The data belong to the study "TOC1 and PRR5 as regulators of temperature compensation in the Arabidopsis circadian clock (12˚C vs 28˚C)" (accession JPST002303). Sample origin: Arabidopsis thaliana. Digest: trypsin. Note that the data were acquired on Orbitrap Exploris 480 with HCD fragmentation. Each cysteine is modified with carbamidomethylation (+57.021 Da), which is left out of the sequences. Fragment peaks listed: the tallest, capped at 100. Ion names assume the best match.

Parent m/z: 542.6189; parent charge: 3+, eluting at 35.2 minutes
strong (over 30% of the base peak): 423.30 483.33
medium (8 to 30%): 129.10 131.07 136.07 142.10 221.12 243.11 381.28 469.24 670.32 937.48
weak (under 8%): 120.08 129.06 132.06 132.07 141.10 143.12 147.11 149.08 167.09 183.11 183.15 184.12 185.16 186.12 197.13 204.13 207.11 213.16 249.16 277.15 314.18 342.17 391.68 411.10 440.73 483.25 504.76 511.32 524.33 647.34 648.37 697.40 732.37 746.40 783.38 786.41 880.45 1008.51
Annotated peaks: y1 +K 147.11, y6 670.32, y8 +PL 880.45, y8^2 440.73, y9 +G 937.48, y9^2 469.24, y10 +A 1008.51, y10^2 504.76, b3 +GGQ 243.11, b4 +V 342.17, y1-H2O 129.10, a4 314.18, imm Y 136.07
Proposed peptide: GGQVIYAGPLGQNSHK, highly likely, 90%
PTMs: none
Calculated monoisotopic mass: 1624.8322 Da
Precursor error: +1.7 ppm
Matched intensity: 23%
Bonds covered: 7 of 15
Neutral mass: 1624.835 Da
Residues the ladder does not order: G1-Q3, I5-Y6, P9-L10, G11-H15